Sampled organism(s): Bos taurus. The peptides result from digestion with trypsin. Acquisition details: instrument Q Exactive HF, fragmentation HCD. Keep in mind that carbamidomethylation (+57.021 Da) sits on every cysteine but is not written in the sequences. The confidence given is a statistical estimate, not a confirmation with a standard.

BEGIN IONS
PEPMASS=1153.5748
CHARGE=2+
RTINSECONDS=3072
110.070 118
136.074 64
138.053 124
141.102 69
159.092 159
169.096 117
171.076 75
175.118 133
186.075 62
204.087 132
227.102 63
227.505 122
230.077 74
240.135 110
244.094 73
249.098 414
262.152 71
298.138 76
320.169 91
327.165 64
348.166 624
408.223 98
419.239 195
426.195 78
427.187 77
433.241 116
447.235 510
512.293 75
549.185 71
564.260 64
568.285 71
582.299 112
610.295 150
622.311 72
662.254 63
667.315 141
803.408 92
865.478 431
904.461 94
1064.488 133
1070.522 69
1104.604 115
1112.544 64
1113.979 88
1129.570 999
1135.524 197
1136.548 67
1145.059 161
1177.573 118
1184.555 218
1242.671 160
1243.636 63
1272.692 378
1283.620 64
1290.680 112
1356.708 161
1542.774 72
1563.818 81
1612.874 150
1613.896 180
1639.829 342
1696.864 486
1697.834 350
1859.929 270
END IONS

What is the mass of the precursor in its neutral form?
Neutral mass: 2305.135 Da; formula: (m/z − 1.00728) × 2.

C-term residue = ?
The residue is arginine (R).

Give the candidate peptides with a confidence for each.
[Gln->pyro-Glu]-QHVVYGPWNLPQTGFSHLSR
P(correct): 99%

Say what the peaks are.
Imm-H 110.070, Imm-Y 136.074, Imm-W 159.092, y(1) 175.118, b(2) 249.098, y(2) 262.152, a(3) 320.169, internal PQT 327.165, b(3) 348.166, a(4) 419.239, b(4) 447.235, y(4) 512.293, y(5)-NH3 582.299, b(5) 610.295, b(6) 667.315, y(7) 803.408, y(8) 904.461, b(9) 1064.488, y(10)-NH3 1112.544, y(10) 1129.570, precursor-NH3++ 1145.059, b(10) 1177.573, y(11) 1242.671, y(12) 1356.708, y(13) 1542.774, y(14) 1639.829, y(15) 1696.864, y(16) 1859.929

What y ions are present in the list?
y1, y2, y4, y7, y8, y10, y11, y12, y13, y14, y15 and y16.